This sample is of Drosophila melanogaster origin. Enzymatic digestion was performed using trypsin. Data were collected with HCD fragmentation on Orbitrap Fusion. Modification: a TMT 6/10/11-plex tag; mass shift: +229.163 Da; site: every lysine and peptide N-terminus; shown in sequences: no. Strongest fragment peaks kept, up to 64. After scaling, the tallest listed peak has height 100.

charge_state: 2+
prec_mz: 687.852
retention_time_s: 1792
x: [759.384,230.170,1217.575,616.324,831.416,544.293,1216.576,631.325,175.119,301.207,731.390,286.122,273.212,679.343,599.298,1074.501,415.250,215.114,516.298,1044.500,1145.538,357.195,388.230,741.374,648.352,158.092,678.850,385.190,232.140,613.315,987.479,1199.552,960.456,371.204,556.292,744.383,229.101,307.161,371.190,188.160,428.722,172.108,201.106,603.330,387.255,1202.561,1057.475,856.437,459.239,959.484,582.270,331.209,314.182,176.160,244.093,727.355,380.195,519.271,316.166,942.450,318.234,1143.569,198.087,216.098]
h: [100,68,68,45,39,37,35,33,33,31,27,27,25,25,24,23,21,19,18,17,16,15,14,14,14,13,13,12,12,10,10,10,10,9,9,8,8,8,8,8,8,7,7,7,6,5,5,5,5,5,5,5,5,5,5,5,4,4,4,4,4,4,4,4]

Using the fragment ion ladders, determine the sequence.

The precursor ion (m/z 687.852, charge 2+) has a neutral mass of 1373.689 Da.

The y ions, taken from the C-terminus, build up from water plus a proton (19.018):
y1 175.119: +156.101 = R
y2 232.140: +57.021 = G
y3 331.209: +99.069 = V
y4 388.230: +57.021 = G
y5 519.271: +131.041 = M
y6 616.324: +97.053 = P
y7 744.383: +128.059 = Q
y8 831.416: +87.033 = S
y9 960.456: +129.040 = E
y10 1074.501: +114.045 = N
Going from the last y ion to the whole peptide (MH+): 300.20 = A with the terminal +229.16

For the b series, read from the N-terminus and start from a proton (1.007):
b1 301.207: +300.200 = A with the terminal +229.16
b2 415.250: +114.043 = N
b3 544.293: +129.043 = E
b4 631.325: +87.032 = S
b5 759.384: +128.059 = Q
b6 856.437: +97.053 = P
b7 987.479: +131.042 = M
b8 1044.500: +57.021 = G
b9 1143.569: +99.069 = V
From the last b ion to the whole peptide (MH+, less water): 213.12 = maybe G + R, or N + V; order not shown

Matched to ANESQPMGVGR, 1373.692 Da calc.

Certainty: 0.99
Fragment matches: b5 = 759.384 | tag ion = 230.170 | y6 = 616.324 | y8 = 831.416 | b3 = 544.293 | b4 = 631.325 | y1 = 175.119 | b1 = 301.207 | a5 = 731.390 | internal PMG = 286.122 | a1 = 273.212 | precursor-NH3++ = 679.343 | y6-NH3 = 599.298 | y10 = 1074.501 | b2 = 415.250 | y2-NH3 = 215.114 | a3 = 516.298 | b8 = 1044.500 | y4 = 388.230 | b5-H2O = 741.374 | y1-NH3 = 158.092 | precursor-H2O++ = 678.850 | internal PMGV = 385.190 | y2 = 232.140 | b4-H2O = 613.315 | b7 = 987.479 | y9 = 960.456 | y4-NH3 = 371.204 | y7 = 744.383 | internal PM = 229.101 | internal PM-CO = 201.106 | a4 = 603.330 | a2 = 387.255 | y10-NH3 = 1057.475 | b6 = 856.437 | a7 = 959.484 | y3 = 331.209 | y3-NH3 = 314.182 | internal NE = 244.093 | y7-NH3 = 727.355 | y5 = 519.271 | y9-H2O = 942.450 | b9 = 1143.569 | internal SQ-H2O = 198.087 | internal SQ = 216.098